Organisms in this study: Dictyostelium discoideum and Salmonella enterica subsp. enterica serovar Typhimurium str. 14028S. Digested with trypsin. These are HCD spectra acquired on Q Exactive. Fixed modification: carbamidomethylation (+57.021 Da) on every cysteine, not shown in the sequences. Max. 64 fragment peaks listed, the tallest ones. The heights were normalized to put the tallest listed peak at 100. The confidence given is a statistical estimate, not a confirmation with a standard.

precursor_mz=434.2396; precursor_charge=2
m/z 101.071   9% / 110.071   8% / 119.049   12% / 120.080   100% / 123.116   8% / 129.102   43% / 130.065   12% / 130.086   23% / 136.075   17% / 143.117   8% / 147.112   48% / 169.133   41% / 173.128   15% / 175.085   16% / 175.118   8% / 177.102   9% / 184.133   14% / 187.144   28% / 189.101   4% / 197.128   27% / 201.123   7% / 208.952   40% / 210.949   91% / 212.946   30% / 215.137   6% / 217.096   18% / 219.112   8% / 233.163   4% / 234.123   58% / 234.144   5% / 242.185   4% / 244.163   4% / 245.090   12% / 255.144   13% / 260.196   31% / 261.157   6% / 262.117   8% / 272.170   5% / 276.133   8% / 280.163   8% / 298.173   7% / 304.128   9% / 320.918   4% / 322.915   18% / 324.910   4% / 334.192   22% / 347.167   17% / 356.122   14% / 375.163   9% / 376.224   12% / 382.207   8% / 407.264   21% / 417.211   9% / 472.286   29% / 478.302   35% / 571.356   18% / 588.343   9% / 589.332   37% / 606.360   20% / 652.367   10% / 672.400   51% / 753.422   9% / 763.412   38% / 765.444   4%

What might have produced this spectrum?
NFQAFLK (prob. 99%)

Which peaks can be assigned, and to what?
- y1, 147.112
- y2, 260.196
- y3, 407.264
- y4, 478.302
- y5, 606.360
- y6, 753.422
- b2, 262.117
- y1-H2O, 129.102
- y1-NH3, 130.086
- y2-H2O, 242.185
- y5-NH3, 589.332
- b2-NH3, 245.090
- a2, 234.123
- imm Q, 101.071
- imm F, 120.080

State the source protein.
RhoGEF domain-containing protein (xacC, Q54ND2, Dictyostelium discoideum), residues 721 to 727.

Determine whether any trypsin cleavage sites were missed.
No, none.

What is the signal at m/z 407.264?
mz=407.264; ion=y3; description=the last 3 residues (FLK), charge 1+

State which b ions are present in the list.
b2.